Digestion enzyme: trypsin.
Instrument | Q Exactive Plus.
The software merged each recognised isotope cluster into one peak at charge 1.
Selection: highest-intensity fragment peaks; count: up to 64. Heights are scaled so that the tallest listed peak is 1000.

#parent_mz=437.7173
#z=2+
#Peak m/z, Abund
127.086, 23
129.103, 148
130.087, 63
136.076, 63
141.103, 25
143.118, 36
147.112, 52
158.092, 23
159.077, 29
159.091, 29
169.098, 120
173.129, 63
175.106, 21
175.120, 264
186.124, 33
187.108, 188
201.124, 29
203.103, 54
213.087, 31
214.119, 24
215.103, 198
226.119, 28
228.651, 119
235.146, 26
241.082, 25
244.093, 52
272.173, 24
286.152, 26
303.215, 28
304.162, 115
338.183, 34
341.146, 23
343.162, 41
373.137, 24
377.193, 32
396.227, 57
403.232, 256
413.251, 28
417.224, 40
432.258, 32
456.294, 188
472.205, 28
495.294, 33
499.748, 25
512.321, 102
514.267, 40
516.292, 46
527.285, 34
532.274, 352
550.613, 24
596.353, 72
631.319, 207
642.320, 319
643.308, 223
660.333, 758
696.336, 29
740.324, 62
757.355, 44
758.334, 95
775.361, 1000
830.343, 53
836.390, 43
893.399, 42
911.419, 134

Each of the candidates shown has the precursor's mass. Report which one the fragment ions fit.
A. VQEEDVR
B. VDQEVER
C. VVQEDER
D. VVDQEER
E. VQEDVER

Best fit: B

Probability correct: 99%
Assigned peaks:
m/z 775.361: y6
m/z 660.333: y5
m/z 532.274: y4
m/z 642.320: y5-H2O
m/z 175.120: y1
m/z 403.232: y3
m/z 643.308: y5-NH3
m/z 215.103: b2
m/z 187.108: a2
m/z 304.162: y2
m/z 758.334: y6-NH3
m/z 244.093: int(DQ)
m/z 757.355: y6-H2O
m/z 343.162: b3
m/z 514.267: y4-H2O
m/z 472.205: b4
m/z 286.152: y2-H2O
m/z 373.137: int(DQE)
m/z 158.092: y1-NH3